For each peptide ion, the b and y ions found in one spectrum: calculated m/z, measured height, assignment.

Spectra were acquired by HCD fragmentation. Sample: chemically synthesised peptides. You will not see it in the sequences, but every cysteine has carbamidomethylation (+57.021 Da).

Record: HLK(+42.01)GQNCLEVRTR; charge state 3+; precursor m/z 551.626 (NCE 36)
175.119/7% = y1+
251.150/25% = b2+
266.172/7% = y4++
276.167/2% = y2+
360.693/1% = b6++
421.256/4% = b3+
440.708/1% = b7++
467.250/4% = y7++
524.272/2% = y8++
531.336/5% = y4+
588.301/2% = y9++
606.336/2% = b5+
616.812/30% = y10++
660.379/2% = y5+
701.865/100% = y11++
720.379/2% = b6+
758.407/69% = y12++
773.463/1% = y6+
933.493/1% = y7+

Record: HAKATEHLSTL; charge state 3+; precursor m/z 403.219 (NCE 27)
132.102/68% = y1+
209.103/30% = b2+
233.150/28% = y2+
350.187/5% = y6++
388.196/77% = b7++
408.235/3% = b4+
436.230/5% = y8++
444.738/100% = b8++
488.254/81% = b9++
538.778/45% = b10++
638.326/7% = b6+
775.385/9% = b7+

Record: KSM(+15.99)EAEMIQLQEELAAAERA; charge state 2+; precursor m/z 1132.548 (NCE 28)
446.236/67% = y4+
517.273/67% = y5+
588.310/67% = y6+
692.292/33% = b6+
701.394/33% = y7+
823.332/67% = b7+
830.437/33% = y8+
936.417/100% = b8+
959.479/67% = y9+
1064.475/33% = b9+
1087.538/100% = y10+
1200.622/67% = y11+
1328.680/100% = y12+
1441.765/33% = y13+

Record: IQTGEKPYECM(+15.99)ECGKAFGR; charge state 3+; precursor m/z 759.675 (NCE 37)
175.119/40% = y1+
232.140/50% = y2+
242.150/91% = b2+
379.209/51% = y3+
398.200/16% = y7++
450.246/100% = y4+
529.262/6% = b5+
578.341/26% = y5+
616.254/8% = y10++
635.362/98% = y6+
680.776/6% = y11++
762.307/20% = y12++
795.393/96% = y7+
810.834/44% = y13++
874.881/11% = y14++
924.436/62% = y8+
1018.437/12% = y17++
1071.471/12% = y9+
1231.502/14% = y10+
1523.608/10% = y12+
1620.660/20% = y13+

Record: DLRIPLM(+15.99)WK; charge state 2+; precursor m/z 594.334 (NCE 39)
147.113/100% = y1+
229.118/21% = b2+
298.182/25% = b5++
333.192/52% = y2+
354.724/5% = b6++
385.219/49% = b3+
480.228/8% = y3+
498.303/44% = b4+
536.820/27% = y8++
595.356/5% = b5+
690.364/13% = y5+
708.440/68% = b6+
855.476/30% = b7+